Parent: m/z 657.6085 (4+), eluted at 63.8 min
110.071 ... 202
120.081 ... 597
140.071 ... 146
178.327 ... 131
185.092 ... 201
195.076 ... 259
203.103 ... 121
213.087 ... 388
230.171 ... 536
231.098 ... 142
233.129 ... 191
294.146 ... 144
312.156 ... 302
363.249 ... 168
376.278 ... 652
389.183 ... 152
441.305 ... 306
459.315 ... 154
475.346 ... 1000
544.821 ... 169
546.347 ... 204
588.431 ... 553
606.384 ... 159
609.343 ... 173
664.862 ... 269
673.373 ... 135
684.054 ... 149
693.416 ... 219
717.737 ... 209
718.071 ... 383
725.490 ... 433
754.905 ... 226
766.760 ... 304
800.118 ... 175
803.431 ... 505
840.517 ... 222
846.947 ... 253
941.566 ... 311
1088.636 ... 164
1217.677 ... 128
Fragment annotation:
y1 +K(+229.16): 376.278
y2 +V: 475.346
y3 +L: 588.431
y4 +H: 725.490
y4^2: 363.249
y5 +D: 840.517
y6 +T: 941.566
y7 +F: 1088.636
y7^2: 544.821
y8 +E: 1217.677
y8^2: 609.343
y9^2 +Q: 673.373
y10^2 +Y: 754.905
y11^2 +P: 803.431
y12^2 +S: 846.947
y13^3 +K(+229.16): 684.054
y14^3 +T: 717.737
y15^3 +F: 766.760
b2 +ET: 231.098
y9-NH3^2: 664.862
b2-H2O: 213.087
b3-H2O: 312.156
a2: 203.103
SP internal: 185.092
PYQ internal: 389.183
TK(+229.16)-H2O internal: 441.305
TK(+229.16) internal: 459.315
TK(+229.16)S internal: 546.347
FTK(+229.16) internal: 606.384
FTK(+229.16)S internal: 693.416
imm. H: 110.071
imm. F: 120.081
intact tag: 230.171
y14^3 isotope: 718.071
Matches:
- ETVFTK(+229.16)SPYQEFTDHLVK(+229.16) | 99%
Modified residues: a TMT 6/10/11-plex tag on K6 and a TMT 6/10/11-plex tag on K18 | Calculated monoisotopic mass: 2626.4048 Da | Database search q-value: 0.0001 | Organism: Homo sapiens | Precursor neutral mass: 2626.405 Da | Order not shown by the fragments: E1-T2

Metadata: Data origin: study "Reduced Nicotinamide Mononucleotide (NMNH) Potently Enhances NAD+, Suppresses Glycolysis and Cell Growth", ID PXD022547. The sample is from Homo sapiens. Experimental condition: material: cultured cells. The digest was prepared with trypsin. For these measurements the instrument was Orbitrap Fusion Lumos and fragmentation was done by HCD.